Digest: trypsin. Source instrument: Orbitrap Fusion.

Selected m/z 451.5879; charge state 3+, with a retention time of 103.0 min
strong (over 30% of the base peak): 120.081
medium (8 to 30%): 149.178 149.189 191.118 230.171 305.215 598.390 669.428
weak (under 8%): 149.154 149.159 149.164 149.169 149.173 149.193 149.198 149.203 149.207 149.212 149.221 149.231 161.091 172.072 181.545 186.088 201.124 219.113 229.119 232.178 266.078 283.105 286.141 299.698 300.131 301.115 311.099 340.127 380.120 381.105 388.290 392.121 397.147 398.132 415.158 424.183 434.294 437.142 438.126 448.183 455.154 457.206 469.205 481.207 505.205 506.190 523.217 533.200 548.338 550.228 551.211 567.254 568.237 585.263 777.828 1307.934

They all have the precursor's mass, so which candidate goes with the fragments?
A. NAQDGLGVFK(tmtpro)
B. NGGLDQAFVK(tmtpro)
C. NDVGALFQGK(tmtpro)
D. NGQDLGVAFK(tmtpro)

D, sequence NGQDLGVAFK(tmtpro). Matched b and y ions per candidate: 3 for A, 3 for B, 1 for C and 7 for D.

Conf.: secure, 99%
Ion assignments: 120.081 = F immonium | 172.072 = b2+ | 186.088 = internal GQ | 191.118 = internal AF-CO | 201.124 = internal DL-CO | 219.113 = internal AF | 229.119 = internal DL | 283.105 = b3-NH3+ | 286.141 = internal DLG | 299.698 = y2++ | 300.131 = b3+ | 301.115 = internal GQD | 305.215 = cleaved tag | 397.147 = b4-H2O+ | 398.132 = b4-NH3+ | 415.158 = b4+ | 434.294 = y1-NH3+ | 567.254 = b6-H2O+ | 568.237 = b6-NH3+ | 585.263 = b6+ | 598.390 = y2+ | 669.428 = y3+